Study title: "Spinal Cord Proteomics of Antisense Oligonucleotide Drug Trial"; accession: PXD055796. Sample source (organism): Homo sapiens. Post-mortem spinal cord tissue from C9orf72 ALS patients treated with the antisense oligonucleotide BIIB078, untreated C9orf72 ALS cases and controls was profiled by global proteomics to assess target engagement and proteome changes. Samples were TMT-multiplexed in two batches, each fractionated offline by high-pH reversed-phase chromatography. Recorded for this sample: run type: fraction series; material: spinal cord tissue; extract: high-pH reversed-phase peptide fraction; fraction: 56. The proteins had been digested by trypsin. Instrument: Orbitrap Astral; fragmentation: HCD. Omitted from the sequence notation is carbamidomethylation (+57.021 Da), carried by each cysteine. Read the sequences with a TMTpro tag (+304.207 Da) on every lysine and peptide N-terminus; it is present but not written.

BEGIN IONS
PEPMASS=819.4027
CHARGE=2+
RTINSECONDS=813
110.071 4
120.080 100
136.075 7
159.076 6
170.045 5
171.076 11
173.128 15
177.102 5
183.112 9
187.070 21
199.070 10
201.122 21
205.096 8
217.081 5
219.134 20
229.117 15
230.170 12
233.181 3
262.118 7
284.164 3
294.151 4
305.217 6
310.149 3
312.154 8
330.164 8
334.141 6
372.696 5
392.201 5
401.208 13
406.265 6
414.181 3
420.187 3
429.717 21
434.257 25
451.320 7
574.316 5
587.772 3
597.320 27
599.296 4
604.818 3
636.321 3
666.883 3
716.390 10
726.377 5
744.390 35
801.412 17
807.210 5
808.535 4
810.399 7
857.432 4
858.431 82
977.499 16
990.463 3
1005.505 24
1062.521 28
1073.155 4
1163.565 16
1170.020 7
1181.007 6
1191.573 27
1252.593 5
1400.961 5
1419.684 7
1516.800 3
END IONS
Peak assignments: 219.134 y2 +SI; 434.257 b1 +E; 597.320 b2 +Y; 744.390 b3 +F; 801.412 b4 +G; 858.431 b5 +G; 1005.505 b6 +F; 1062.521 b7 +G; 1191.573 b8 +E; 1419.684 b10 +VE; 201.122 y2-H2O; 330.164 y3-H2O; 726.377 b3-H2O; 406.265 a1; 716.390 a3; 977.499 a6; 1163.565 a8; 810.399 parent-H2O^2; 159.076 int. GE-CO; 177.102 int. FG-CO; 187.070 int. GE; 199.070 int. ES-H2O; 205.096 int. FG; 217.081 int. ES; 229.117 int. EV; 262.118 int. FGG; 334.141 int. FGE; 120.080 immonium F; 136.075 immonium Y; 305.217 whole tag
Putative IDs:
1. EYFGGFGEVESI (confidence 0.99)
PTMs: only the fixed ones; Elemental formula: C70[13C]7H109N13[15N]2O24; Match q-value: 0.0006; Measured neutral mass: 1636.791 Da; Cleavage: one end was not made by the enzyme; Order taken from the database: V9-E10, S11-I12